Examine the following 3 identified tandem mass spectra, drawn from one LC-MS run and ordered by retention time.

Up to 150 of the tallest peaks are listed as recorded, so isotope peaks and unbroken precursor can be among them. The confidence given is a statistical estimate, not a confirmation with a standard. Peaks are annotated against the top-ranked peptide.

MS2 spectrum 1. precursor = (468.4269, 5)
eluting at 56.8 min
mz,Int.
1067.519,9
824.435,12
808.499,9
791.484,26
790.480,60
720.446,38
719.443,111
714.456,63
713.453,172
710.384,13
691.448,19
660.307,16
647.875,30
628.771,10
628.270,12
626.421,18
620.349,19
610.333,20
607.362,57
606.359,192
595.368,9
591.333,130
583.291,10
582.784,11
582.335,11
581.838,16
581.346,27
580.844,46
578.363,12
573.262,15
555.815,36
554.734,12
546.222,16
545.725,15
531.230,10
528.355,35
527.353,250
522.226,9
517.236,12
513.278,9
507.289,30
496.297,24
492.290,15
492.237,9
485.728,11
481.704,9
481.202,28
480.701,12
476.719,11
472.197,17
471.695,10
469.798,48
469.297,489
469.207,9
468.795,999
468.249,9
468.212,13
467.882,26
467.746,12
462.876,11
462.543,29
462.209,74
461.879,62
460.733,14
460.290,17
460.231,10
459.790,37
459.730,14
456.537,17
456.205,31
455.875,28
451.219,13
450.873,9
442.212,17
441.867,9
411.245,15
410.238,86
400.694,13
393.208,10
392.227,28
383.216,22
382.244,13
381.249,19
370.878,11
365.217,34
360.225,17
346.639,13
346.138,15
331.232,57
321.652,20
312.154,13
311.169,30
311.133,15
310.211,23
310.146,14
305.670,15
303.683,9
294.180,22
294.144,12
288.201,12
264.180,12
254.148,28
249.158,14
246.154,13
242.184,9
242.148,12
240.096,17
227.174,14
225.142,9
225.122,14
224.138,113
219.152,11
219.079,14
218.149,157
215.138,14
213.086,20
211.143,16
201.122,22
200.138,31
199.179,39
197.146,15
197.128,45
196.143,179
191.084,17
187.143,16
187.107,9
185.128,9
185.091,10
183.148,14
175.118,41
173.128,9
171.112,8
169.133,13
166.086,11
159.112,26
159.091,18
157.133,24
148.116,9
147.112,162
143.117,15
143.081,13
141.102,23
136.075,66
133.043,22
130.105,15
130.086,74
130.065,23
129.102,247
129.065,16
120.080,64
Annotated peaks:
imm C(cam)	133.043
imm W	159.091
y1	175.118
y2	246.154
y3	383.216
b6^2	400.694
b7-18^2	442.212
b7^2	451.219
y4	496.297
b8-18^2	522.226
b8^2	531.230
y10^2	582.784
y10^2 M+1	583.291
y5	595.368
y6	710.384
y7	824.435
y9	1067.519
Candidate peptides: {"HPLHEWTC[Carbamidomethyl]LPDQNDVIHAR": 0.90}
Modified residues: carbamidomethylation on C8
Formula: C102H152N32O30S
Calculated mass: 2337.1073 Da
Error: -3.9 ppm
Intensity explained: 4%
Backbone bonds with an ion: 12 of 18
Order not fixed by the main ion series: H1-W6, D11-Q12

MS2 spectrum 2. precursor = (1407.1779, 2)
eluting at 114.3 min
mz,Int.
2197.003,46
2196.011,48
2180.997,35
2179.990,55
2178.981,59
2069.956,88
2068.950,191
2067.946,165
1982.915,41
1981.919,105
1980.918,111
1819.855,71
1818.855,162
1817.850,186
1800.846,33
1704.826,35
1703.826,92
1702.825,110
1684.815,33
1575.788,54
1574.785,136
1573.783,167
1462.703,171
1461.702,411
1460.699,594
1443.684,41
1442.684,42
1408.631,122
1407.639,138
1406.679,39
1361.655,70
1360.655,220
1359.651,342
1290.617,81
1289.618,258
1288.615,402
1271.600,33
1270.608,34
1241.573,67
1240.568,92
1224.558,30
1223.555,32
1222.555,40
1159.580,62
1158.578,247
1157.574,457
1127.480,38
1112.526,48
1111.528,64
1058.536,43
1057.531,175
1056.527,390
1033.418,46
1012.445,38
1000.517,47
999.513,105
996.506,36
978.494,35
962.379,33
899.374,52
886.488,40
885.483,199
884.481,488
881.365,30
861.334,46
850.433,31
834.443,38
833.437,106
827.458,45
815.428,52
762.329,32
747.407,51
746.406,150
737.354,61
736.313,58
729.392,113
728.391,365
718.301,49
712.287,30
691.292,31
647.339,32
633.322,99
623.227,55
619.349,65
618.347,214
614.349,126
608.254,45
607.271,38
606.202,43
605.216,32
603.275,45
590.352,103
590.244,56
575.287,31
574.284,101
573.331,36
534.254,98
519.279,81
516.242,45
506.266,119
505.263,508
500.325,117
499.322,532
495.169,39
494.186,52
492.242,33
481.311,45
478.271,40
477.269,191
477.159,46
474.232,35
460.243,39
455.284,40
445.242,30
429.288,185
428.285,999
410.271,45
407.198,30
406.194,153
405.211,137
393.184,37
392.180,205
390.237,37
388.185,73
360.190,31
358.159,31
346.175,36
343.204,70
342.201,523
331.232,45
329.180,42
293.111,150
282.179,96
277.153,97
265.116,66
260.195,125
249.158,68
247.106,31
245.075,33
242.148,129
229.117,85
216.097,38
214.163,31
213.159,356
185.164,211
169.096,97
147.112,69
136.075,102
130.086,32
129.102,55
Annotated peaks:
y1-18	129.102
y1-17	130.086
imm Y	136.075
y1	147.112
int AP	169.096
a2	185.164
b2	213.159
b2 M+1	214.163
int QS	216.097
int VE	229.117
int LQ	242.148
int DE	245.075
int YL-28	249.158
y2	260.195
int EY-28	265.116
int YL	277.153
int PAL	282.179
int EY	293.111
int LQS	329.180
y3	331.232
b3	342.201
b3 M+1	343.204
int DEI	358.159
int EYL-18	388.185
int VEY	392.180
int VEY M+1	393.184
int YLQ	405.211
int EYL	406.194
int EYL M+1	407.198
y4	428.285
y4 M+1	429.288
a4	477.269
a4 M+1	478.271
int YLQS	492.242
int QSYD	494.186
int SYDE	495.169
y5	499.322
y5 M+1	500.325
b4	505.263
b4 M+1	506.266
int EYLQ	534.254
a5	590.352
y6	614.349
b5	618.347
b5 M+1	619.349
y7	728.391
y7 M+1	729.392
b6	746.406
b6 M+1	747.407
b7-18	815.428
y8	827.458
b7	833.437
b7 M+1	834.443
y9	884.481
y9 M+1	885.483
y9 M+2	886.488
b8-18	978.494
b8	996.506
y10	999.513
y10 M+1	1000.517
y11	1056.527
y11 M+1	1057.531
y11 M+2	1058.536
b9	1111.528
b9 M+1	1112.526
y12	1157.574
y12 M+1	1158.578
y12 M+2	1159.580
b10-18	1222.555
b10-18 M+1	1223.555
b10-18 M+2	1224.558
b10	1240.568
b10 M+1	1241.573
y13-18	1270.608
y13-18 M+1	1271.600
y13	1288.615
y13 M+1	1289.618
y13 M+2	1290.617
y14	1359.651
y14 M+1	1360.655
y14 M+2	1361.655
y15-18	1442.684
y15-18 M+1	1443.684
y15	1460.699
y15 M+1	1461.702
y15 M+2	1462.703
y16	1573.783
y16 M+1	1574.785
y16 M+2	1575.788
y17-18	1684.815
y17	1702.825
y17 M+1	1703.826
y17 M+2	1704.826
y18	1817.850
y18 M+1	1818.855
y18 M+2	1819.855
y19	1980.918
y19 M+1	1981.919
y19 M+2	1982.915
y20	2067.946
y20 M+1	2068.950
y20 M+2	2069.956
y21-17	2178.981
y21-17 M+1	2179.990
y21-17 M+2	2180.997
y21	2196.011
y21 M+1	2197.003
Candidate peptides: {"IVEYLQSYDEITAMTGDGVNDAPALK": 0.99}
Modified residues: none
Formula: C123H193N29O44S
Calculated mass: 2812.3477 Da
Error: -2.3 ppm
Intensity explained: 88%
Backbone bonds with an ion: 24 of 25
Order not fixed by the main ion series: I1-V2

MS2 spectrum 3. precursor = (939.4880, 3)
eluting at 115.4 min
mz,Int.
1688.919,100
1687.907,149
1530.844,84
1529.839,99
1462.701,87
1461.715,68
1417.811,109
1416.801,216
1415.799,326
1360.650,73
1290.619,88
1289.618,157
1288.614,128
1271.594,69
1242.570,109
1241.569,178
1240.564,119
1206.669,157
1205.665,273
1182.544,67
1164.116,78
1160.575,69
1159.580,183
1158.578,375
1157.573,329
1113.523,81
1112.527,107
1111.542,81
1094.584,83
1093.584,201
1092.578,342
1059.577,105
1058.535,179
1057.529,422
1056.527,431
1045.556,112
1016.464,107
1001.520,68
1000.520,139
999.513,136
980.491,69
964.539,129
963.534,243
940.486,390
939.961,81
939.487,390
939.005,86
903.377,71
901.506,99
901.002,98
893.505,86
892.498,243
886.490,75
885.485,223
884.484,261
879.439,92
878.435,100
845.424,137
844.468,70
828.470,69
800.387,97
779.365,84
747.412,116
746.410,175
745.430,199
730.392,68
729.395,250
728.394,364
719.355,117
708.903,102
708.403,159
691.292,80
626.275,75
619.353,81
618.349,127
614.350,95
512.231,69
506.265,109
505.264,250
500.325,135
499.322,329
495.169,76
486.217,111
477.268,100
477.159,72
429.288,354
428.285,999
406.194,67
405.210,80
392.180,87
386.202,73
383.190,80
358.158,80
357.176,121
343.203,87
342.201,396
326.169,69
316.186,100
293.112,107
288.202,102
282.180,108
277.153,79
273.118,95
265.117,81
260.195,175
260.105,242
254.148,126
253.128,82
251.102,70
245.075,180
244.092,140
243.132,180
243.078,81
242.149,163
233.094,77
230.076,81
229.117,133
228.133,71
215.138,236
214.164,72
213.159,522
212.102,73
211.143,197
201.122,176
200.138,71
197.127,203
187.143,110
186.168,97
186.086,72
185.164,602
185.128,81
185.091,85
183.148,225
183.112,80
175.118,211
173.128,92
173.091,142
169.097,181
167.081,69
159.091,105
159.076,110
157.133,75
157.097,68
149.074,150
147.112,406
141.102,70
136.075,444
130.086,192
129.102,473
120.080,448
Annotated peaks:
imm F	120.080
y1	175.118
b2-17	243.078
b2	260.105
int SAN	273.118
int DQI	357.176
int LED	358.158
int ISAN	386.202
int LEDQ	486.217
y13^2	708.403
y13^2 M+1	708.903
y7	745.430
y8	892.498
y8 M+1	893.505
y17^2	901.002
y17^2 M+1	901.506
b8	903.377
precursor^3	939.487
y9	963.534
y9 M+1	964.539
b9	1016.464
y10	1092.578
y10 M+1	1093.584
y10 M+2	1094.584
b10-18	1111.542
b10-17	1112.527
b10-17 M+1	1113.523
y11	1205.665
y11 M+1	1206.669
y13	1415.799
y13 M+1	1416.801
y13 M+2	1417.811
y14	1529.839
y14 M+1	1530.844
y16	1687.907
y16 M+1	1688.919
Candidate peptides: {"MQGTLEDQIISANPLLEAFGNAKTVR": 0.90}
Modified residues: none
Formula: C122H202N34O40S
Calculated mass: 2815.4538 Da
Error: -4.1 ppm
Intensity explained: 24%
Backbone bonds with an ion: 12 of 25
Order not fixed by the main ion series: M1-Q2, G3-Q8, S11-A12, P14-L15, G20-V25
Probably mixed in: IVEYLQSYDEITAMTGDGVNDAPALK/3 at m/z 938.45, with y1 147.112, b2 213.159, y2 260.195, b3 342.201, y4 428.285, y5 499.322, b4 505.264, y6 614.350, b5 618.349, y7 728.394, b6 746.410, y9 884.484, y10 999.513, y11 1056.527, y12 1157.573, b10 1240.564, y13 1288.614

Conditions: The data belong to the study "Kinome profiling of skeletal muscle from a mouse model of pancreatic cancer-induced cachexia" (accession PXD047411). Species sampled: Mus musculus. Sample details: strain: C57BL/6J; material: quadriceps muscle; extract: multiplexed kinase inhibitor bead enrichment. The digestion used trypsin. Acquisition details: instrument Q Exactive HF, fragmentation HCD.